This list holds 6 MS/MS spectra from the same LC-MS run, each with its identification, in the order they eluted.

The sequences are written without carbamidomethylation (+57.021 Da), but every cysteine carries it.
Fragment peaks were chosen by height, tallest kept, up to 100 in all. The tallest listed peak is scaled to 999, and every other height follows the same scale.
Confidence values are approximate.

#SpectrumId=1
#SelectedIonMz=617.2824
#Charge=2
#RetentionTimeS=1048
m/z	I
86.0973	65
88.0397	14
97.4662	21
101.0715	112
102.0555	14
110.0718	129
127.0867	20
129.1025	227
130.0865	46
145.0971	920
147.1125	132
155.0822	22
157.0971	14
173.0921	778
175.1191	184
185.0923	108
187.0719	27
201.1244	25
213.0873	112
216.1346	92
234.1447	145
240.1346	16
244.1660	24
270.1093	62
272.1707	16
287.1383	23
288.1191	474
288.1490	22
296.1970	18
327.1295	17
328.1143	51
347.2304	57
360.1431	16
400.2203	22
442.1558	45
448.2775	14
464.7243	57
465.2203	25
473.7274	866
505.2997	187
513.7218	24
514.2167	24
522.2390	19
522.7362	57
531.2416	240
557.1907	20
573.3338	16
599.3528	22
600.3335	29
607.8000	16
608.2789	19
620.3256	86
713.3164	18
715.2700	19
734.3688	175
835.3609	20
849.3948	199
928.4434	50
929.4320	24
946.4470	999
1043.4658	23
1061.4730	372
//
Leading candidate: TADPDNDGTLSK, 0.99
Ions assigned: 86.0973 = immonium L/I; 88.0397 = immonium D; 129.1025 = y(1)-H2O; 130.0865 = y(1)-NH3; 145.0971 = a(2); 147.1125 = y(1); 155.0822 = b(2)-H2O; 173.0921 = b(2); 185.0923 = internal DP-CO; 187.0719 = internal AD; 201.1244 = internal LS; 213.0873 = internal DP; 216.1346 = y(2)-H2O; 234.1447 = y(2); 270.1093 = b(3)-H2O; 288.1191 = b(3); 327.1295 = internal PDN; 328.1143 = internal DPD; 347.2304 = y(3); 442.1558 = internal DPDN; 448.2775 = y(4); 464.7243 = y(9)-H2O++; 473.7274 = y(9)++; 505.2997 = y(5); 522.2390 = y(10)-H2O++; 531.2416 = y(10)++; 608.2789 = p-H2O++; 620.3256 = y(6); 734.3688 = y(7); 849.3948 = y(8); 928.4434 = y(9)-H2O; 946.4470 = y(9); 1043.4658 = y(10)-H2O; 1061.4730 = y(10)

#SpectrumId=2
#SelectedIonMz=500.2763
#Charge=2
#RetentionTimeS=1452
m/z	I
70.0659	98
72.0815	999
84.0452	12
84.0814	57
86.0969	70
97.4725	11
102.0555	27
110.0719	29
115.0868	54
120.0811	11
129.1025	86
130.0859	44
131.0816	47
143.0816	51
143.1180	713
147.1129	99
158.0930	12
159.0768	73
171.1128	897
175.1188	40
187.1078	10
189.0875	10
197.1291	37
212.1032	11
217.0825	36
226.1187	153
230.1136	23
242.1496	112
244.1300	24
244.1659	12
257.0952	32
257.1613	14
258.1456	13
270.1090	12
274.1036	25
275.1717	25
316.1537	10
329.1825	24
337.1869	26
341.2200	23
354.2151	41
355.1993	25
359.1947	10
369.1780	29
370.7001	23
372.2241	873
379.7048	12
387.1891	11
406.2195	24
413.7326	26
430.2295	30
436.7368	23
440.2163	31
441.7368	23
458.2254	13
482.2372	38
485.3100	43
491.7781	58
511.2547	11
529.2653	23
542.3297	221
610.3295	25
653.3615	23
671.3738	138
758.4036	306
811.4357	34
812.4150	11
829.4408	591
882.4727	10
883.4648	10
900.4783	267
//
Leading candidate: VAASEGLPQK, 0.99
Ions assigned: 70.0659 = immonium P; 72.0815 = immonium V; 84.0452 = immonium E-H2O; 84.0814 = immonium K-NH3; 86.0969 = immonium L/I; 102.0555 = immonium E; 115.0868 = internal AA-CO; 129.1025 = y(1)-H2O; 130.0859 = y(1)-NH3; 131.0816 = internal AS-CO; 143.0816 = internal AA; 143.1180 = a(2); 147.1129 = y(1); 159.0768 = internal AS; 171.1128 = b(2); 189.0875 = internal SE-CO; 212.1032 = internal AAS-H2O; 217.0825 = internal SE; 226.1187 = internal PQ; 230.1136 = internal AAS; 242.1496 = b(3); 257.1613 = y(2)-H2O; 258.1456 = y(2)-NH3; 274.1036 = internal SEG; 275.1717 = y(2); 329.1825 = b(4); 354.2151 = y(3)-H2O; 355.1993 = y(3)-NH3; 370.7001 = y(7)-H2O++; 372.2241 = y(3); 379.7048 = y(7)++; 387.1891 = internal SEGL; 406.2195 = y(8)-H2O++; 430.2295 = a(5); 440.2163 = b(5)-H2O; 441.7368 = y(9)-H2O++; 458.2254 = b(5); 485.3100 = y(4); 542.3297 = y(5); 653.3615 = y(6)-H2O; 671.3738 = y(6); 758.4036 = y(7); 811.4357 = y(8)-H2O; 812.4150 = y(8)-NH3; 829.4408 = y(8); 882.4727 = y(9)-H2O; 900.4783 = y(9)

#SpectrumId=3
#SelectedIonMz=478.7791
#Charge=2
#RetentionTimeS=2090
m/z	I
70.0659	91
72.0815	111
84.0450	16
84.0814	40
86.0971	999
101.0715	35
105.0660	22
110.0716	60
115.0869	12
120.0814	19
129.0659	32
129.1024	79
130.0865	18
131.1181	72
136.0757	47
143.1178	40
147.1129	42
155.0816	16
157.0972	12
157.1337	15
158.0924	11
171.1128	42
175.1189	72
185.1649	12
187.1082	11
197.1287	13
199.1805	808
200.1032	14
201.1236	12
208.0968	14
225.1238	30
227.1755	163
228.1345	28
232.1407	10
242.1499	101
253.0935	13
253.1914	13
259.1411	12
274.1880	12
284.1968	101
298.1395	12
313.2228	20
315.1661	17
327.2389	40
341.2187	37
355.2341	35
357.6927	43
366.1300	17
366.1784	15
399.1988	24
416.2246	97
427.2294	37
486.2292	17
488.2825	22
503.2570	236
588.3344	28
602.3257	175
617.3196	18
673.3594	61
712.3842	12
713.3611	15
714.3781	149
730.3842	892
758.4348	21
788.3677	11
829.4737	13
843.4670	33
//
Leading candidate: LIGAVSPSGR, 0.99
Ions assigned: 70.0659 = immonium P; 72.0815 = immonium V; 86.0971 = immonium L/I; 101.0715 = internal GA-CO; 129.0659 = internal GA; 143.1178 = internal IG-CO; 158.0924 = y(1)-NH3; 171.1128 = internal IG; 175.1189 = y(1); 187.1082 = internal VS; 199.1805 = a(2); 227.1755 = b(2); 228.1345 = internal GAV; 232.1407 = y(2); 242.1499 = internal IGA; 284.1968 = b(3); 315.1661 = internal GAVS; 327.2389 = a(4); 341.2187 = internal IGAV; 355.2341 = b(4); 399.1988 = y(4)-NH3; 416.2246 = y(4); 486.2292 = y(5)-NH3; 503.2570 = y(5); 602.3257 = y(6); 673.3594 = y(7); 713.3611 = y(8)-NH3; 730.3842 = y(8); 843.4670 = y(9)

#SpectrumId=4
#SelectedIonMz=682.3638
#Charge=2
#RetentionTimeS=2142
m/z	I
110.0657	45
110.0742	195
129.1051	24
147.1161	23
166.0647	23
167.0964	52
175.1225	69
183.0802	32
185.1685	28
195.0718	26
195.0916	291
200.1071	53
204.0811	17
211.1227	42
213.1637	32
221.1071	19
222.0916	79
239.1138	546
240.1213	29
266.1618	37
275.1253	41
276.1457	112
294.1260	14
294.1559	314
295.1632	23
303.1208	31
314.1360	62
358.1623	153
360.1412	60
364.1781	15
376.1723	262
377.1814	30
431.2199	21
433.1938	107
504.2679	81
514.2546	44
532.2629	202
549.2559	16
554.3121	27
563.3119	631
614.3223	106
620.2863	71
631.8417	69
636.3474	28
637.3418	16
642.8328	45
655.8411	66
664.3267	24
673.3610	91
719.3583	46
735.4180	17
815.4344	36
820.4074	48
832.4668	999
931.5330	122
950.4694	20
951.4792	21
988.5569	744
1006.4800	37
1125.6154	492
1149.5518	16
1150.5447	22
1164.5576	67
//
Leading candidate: THHGVPVFNTVR, 0.99
Ions assigned: 239.1138 = b(2); 275.1253 = internal HH; 294.1559 = internal HGV; 358.1623 = b(3)-H2O; 376.1723 = b(3); 433.1938 = b(4); 504.2679 = a(5); 514.2546 = b(5)-H2O; 532.2629 = b(5); 554.3121 = y(10)-H2O++; 563.3119 = y(10)++; 631.8417 = y(11)++; 636.3474 = y(5); 673.3610 = p-H2O++; 735.4180 = y(6); 815.4344 = y(7)-NH3; 832.4668 = y(7); 931.5330 = y(8); 988.5569 = y(9); 1125.6154 = y(10)

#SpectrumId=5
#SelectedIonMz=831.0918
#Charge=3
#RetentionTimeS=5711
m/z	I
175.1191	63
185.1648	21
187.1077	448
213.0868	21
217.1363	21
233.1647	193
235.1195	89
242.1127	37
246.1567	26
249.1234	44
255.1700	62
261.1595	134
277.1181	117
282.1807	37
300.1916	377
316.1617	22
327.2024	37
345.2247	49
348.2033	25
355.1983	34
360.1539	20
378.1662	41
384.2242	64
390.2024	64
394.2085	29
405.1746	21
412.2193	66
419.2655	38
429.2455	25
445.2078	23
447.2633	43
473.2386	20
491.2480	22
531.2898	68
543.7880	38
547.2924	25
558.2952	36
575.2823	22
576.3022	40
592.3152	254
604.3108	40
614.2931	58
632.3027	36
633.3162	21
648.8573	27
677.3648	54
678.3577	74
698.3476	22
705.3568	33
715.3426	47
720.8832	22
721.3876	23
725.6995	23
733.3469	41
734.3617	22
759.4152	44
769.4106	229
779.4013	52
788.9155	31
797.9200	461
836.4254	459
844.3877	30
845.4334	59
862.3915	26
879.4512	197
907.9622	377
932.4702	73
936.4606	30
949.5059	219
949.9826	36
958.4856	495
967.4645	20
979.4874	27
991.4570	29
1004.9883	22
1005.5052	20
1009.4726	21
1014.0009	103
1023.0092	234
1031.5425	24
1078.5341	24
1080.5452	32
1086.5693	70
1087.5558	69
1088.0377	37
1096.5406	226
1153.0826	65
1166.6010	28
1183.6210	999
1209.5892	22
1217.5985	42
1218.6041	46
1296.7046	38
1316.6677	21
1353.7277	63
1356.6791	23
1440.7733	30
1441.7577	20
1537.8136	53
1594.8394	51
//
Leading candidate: SVLFETGYGPSGLPHIGTFGEVAR, 0.99
Ions assigned: 175.1191 = y(1); 187.1077 = b(2); 233.1647 = internal LF-CO; 235.1195 = internal PH; 242.1127 = internal GPS; 246.1567 = y(2); 249.1234 = internal TF; 261.1595 = internal LF; 277.1181 = internal FE; 282.1807 = b(3)-H2O; 300.1916 = b(3); 345.2247 = y(3); 348.2033 = internal LPH; 355.1983 = internal PSGL; 360.1539 = internal FET-H2O; 378.1662 = internal FET; 390.2024 = y(7)++; 405.1746 = internal YGPS; 419.2655 = a(4); 429.2455 = b(4)-H2O; 447.2633 = b(4); 491.2480 = internal LFET; 531.2898 = y(5); 543.7880 = y(10)++; 558.2952 = b(5)-H2O; 576.3022 = b(5); 592.3152 = y(11)++; 648.8573 = y(12)++; 677.3648 = y(13)++; 678.3577 = y(6); 720.8832 = y(14)++; 721.3876 = y(14)++ M+1; 769.4106 = y(15)++; 779.4013 = y(7); 788.9155 = y(16)-H2O++; 797.9200 = y(16)++; 836.4254 = y(8); 879.4512 = y(17)++; 907.9622 = y(18)++; 949.5059 = y(9); 958.4856 = y(19)++; 1014.0009 = y(20)-H2O++; 1023.0092 = y(20)++; 1086.5693 = y(10); 1088.0377 = y(21)-NH3++; 1096.5406 = y(21)++; 1153.0826 = y(22)++; 1166.6010 = y(11)-NH3; 1183.6210 = y(11); 1296.7046 = y(12); 1353.7277 = y(13); 1537.8136 = y(15); 1594.8394 = y(16)

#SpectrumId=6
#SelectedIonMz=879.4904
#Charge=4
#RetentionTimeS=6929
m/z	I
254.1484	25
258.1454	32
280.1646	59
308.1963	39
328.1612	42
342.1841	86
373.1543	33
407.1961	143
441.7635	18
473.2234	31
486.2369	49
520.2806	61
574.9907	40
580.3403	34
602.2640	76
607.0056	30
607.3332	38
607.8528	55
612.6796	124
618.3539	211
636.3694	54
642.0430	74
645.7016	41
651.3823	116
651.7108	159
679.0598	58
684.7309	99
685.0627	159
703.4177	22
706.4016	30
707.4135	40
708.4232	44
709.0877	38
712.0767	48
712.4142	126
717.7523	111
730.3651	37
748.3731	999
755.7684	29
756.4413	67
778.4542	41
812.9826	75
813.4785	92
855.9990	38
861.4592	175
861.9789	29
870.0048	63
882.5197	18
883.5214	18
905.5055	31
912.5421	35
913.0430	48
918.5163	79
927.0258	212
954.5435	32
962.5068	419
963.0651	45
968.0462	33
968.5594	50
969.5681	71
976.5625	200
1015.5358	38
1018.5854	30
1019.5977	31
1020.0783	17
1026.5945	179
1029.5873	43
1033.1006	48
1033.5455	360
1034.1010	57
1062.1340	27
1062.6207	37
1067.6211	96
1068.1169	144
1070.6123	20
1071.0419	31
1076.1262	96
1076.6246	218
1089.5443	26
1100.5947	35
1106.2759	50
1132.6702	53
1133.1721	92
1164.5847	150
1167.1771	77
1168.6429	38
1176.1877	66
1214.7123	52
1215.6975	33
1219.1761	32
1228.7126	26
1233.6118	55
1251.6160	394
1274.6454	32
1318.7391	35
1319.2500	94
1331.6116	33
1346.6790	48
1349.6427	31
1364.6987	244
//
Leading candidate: AKPPLPAHVGLFGKPTVINNVLSMATIPMIMEK, 0.99
Ions assigned: 258.1454 = y(2)-H2O; 280.1646 = b(3)-NH3; 308.1963 = internal PPL; 328.1612 = internal NNV; 342.1841 = internal IPM; 407.1961 = y(3); 473.2234 = internal PMIM; 520.2806 = y(4); 602.2640 = internal PMIME; 684.7309 = b(20)+++; 685.0627 = b(20)+++ M+1; 717.7523 = b(21)+++; 730.3651 = y(6)-H2O; 748.3731 = y(6); 855.9990 = b(17)++; 861.4592 = y(7); 912.5421 = b(18)++; 913.0430 = b(18)++ M+1; 962.5068 = y(8); 968.5594 = b(10); 969.5681 = b(19)++; 1015.5358 = y(9)-H2O; 1026.5945 = b(20)++; 1033.5455 = y(9); 1067.6211 = b(21)-NH3++; 1068.1169 = b(21)-NH3++ M+1; 1076.1262 = b(21)++; 1076.6246 = b(21)++ M+1; 1132.6702 = b(22)++; 1133.1721 = b(22)++ M+1; 1164.5847 = y(10); 1167.1771 = b(23)-H2O++; 1176.1877 = b(23)++; 1228.7126 = b(12); 1233.6118 = y(11)-H2O; 1251.6160 = y(11); 1318.7391 = b(26)-H2O++; 1319.2500 = b(26)-H2O++ M+1; 1346.6790 = y(12)-H2O; 1364.6987 = y(12)

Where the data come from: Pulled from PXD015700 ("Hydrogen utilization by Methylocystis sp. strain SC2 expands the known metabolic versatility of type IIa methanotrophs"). Taxonomy: Methylocystis hydrogenophila. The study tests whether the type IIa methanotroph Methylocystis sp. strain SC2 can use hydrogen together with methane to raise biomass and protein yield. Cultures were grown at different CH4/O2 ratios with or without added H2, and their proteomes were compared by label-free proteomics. Experimental condition: strain: SC2; material: cells. Digested with trypsin. Source instrument: Q Exactive.